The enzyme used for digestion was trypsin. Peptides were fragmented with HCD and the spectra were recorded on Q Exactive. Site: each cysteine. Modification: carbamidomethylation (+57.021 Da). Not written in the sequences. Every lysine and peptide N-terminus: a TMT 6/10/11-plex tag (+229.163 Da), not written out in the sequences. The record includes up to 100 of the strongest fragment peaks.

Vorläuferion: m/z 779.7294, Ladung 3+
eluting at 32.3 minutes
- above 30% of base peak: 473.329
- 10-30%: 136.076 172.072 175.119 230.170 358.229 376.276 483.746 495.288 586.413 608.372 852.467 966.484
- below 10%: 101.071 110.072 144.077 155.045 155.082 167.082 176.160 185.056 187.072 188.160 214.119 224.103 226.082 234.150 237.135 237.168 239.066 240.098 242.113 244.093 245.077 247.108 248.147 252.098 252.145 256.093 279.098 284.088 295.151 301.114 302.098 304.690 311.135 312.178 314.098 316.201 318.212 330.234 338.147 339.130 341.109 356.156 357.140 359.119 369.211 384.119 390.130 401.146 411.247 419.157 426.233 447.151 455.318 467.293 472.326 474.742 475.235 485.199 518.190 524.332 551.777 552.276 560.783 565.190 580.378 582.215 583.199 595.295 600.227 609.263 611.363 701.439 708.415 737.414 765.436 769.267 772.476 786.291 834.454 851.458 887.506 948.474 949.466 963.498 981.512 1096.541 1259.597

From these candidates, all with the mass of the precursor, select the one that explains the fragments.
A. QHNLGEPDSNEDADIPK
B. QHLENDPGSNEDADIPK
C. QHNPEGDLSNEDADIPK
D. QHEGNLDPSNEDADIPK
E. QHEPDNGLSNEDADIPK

B, i.e. QHLENDPGSNEDADIPK. The matched b and y ions number 11 for A, 19 for B, 11 for C, 11 for D and 11 for E.

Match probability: 99%
What each peak is: 101.07 = imm. Q, 110.07 = imm. H, 155.08 = internal PG, 187.07 = internal DA, 224.10 = internal PGS-H2O, 226.08 = internal EN-H2O, 230.17 = tag ion, 237.17 = y2^2+, 242.11 = internal PGS, 244.09 = internal EN, 245.08 = internal ED, 248.15 = b2^2+, 302.10 = internal DAD, 304.69 = b3^2+, 330.23 = a1, 341.11 = internal END-H2O, 356.16 = internal PGSN, 357.14 = internal DPGS, 358.23 = b1, 359.12 = internal END, 369.21 = b4^2+, 376.28 = y1, 426.23 = b5^2+, 455.32 = y2-H2O, 467.29 = a2, 473.33 = y2, 474.74 = b6-H2O^2+, 475.24 = b6-NH3^2+, 483.75 = b6^2+, 485.20 = internal PGSNE, 495.29 = b2, 551.78 = b8-H2O^2+, 552.28 = b8-H2O^2+ isotope, 560.78 = b8^2+, 580.38 = a3, 586.41 = y3, 595.30 = b9-H2O^2+, 600.23 = internal PGSNED, 608.37 = b3, 701.44 = y4, 737.41 = b4, 772.48 = y5, 851.46 = b5, 887.51 = y6, 948.47 = b6-H2O, 949.47 = b6-NH3, 966.48 = b6